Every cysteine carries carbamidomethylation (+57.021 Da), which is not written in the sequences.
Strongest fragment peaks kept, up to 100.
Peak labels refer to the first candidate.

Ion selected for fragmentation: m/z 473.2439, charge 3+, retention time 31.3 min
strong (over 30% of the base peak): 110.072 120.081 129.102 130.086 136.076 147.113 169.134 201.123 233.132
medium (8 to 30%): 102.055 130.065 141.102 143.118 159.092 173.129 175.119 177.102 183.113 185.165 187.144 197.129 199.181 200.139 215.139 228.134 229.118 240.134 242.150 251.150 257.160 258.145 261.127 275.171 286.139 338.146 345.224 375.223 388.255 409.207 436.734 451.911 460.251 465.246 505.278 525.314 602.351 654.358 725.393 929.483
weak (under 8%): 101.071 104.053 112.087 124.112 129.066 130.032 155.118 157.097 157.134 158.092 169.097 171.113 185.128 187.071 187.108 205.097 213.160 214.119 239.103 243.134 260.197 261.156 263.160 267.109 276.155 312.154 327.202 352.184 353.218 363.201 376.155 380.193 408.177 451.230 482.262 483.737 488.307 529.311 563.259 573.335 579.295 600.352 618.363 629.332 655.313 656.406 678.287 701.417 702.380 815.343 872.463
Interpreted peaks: 101.071 [imm. Q], 102.055 [imm. E], 104.053 [imm. M], 110.072 [imm. H], 120.081 [imm. F], 129.102 [y1-H2O], 130.086 [y1-NH3], 147.113 [y1], 197.129 [b2-CH4SO], 233.132 [a2], 257.160 [y2-H2O], 258.145 [y2-NH3], 261.127 [b2], 263.160 [y4²⁺], 275.171 [y2], 286.139 [DLG internal], 312.154 [b3-CH4SO], 338.146 [AEH internal], 363.201 [y6²⁺], 376.155 [b3], 380.193 [EHL internal], 388.255 [y3], 436.734 [y7²⁺], 451.230 [AEHL internal], 451.911 [prec-CH4SO³⁺], 465.246 [y8²⁺], 482.262 [b5-CH4SO], 525.314 [y4], 629.332 [b6-CH4SO], 654.358 [y5], 725.393 [y6], 872.463 [y7], 929.483 [y8]
Proposed sequence: M[Oxidation]LDLGFAEHLQK
Estimated confidence: almost certain, 99%
Close rivals: none in contention
Mods: oxidation on M1; Monoisotopic mass: 1416.7071 Da; Mass error: +1.9 ppm; Bonds covered: 10 of 11; Source protein: ATP-dependent RNA helicase (VSAL_II0657, B6ERS7); Protein positions: 164-175; Measured neutral mass: 1416.710 Da; Order not shown by the fragments: M1-L2
Likely interfering peptide: TKSWTLVNIVEK, 3+, precursor 473.27. Ions: 276.155 [y2], 375.223 [y3], 488.307 [y4], 602.351 [y5], 701.417 [y6]

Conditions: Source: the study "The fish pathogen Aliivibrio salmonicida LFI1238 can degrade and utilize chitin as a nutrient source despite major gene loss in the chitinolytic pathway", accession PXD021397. Sample source (organism): Aliivibrio salmonicida LFI1238. Conditions of this sample: strain: LFI1238; medium: minimal medium with 1% beta-chitin as sole carbon source; time: mid-exponential phase. Enzyme: trypsin. Fragmentation: HCD; instrument: Q Exactive.